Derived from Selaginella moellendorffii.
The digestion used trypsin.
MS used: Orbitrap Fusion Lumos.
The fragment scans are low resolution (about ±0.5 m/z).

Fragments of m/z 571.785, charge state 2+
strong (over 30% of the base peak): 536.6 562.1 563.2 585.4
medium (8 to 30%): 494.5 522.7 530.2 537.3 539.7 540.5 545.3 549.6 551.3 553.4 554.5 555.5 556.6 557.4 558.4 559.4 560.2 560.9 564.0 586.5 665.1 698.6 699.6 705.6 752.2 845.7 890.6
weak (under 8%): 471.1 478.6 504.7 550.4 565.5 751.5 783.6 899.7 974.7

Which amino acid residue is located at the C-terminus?
R, arginine.

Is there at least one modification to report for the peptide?
Yes, it carries oxidation on M4.

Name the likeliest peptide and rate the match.
  APEM(ox)LPQANR - very high, 99%

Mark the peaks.
585.4 (y5), 698.6 (y6), 845.7 (y7), 974.7 (y8), 536.6 (y9^2), 558.4 (b5), 783.6 (b7), 563.2 (precursor-H2O^2), 586.5 (y5 isotope), 699.6 (y6 isotope)

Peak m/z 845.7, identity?
The peak at m/z 845.7 is y7: the last 7 residues (MLPQANR), charge 1+.

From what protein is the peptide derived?
Protein kinase domain-containing protein (SELMODRAFT_37312, D8RXD0), residues 87 to 96.